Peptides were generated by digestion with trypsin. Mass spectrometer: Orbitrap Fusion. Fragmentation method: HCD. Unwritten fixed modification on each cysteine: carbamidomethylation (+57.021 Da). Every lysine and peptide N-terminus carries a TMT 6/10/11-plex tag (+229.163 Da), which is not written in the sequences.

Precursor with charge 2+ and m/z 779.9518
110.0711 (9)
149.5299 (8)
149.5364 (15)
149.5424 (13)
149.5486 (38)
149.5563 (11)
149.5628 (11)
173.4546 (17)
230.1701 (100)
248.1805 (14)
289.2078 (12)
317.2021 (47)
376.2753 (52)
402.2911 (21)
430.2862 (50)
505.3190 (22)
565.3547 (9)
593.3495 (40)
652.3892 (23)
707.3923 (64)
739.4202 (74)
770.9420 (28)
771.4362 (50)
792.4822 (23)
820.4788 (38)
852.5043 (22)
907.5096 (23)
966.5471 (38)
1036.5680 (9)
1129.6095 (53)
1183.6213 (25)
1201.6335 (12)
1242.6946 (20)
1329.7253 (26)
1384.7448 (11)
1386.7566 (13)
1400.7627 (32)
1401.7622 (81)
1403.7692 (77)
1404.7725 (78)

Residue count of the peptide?
Number of residues: 9.

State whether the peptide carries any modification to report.
Modifications to report: none.

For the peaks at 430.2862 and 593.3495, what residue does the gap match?
Gap 163.0633: tyrosine (Y), residue mass 163.0633.

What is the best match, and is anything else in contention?
SIYNISFEK 99%

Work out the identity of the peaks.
[(230.17, "cleaved tag"), (289.21, "a1+"), (317.20, "b1+"), (376.28, "y1+"), (402.29, "a2+"), (430.29, "b2+"), (505.32, "y2+"), (565.35, "a3+"), (593.35, "b3+"), (652.39, "y3+"), (707.39, "b4+"), (739.42, "y4+"), (770.94, "precursor-H2O++"), (771.44, "precursor-NH3++"), (792.48, "a5+"), (820.48, "b5+"), (852.50, "y5+"), (907.51, "b6+"), (966.55, "y6+"), (1036.57, "b7-H2O+"), (1129.61, "y7+"), (1183.62, "b8+"), (1242.69, "y8+")]

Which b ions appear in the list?
b1, b2, b3, b4, b5, b6 and b8.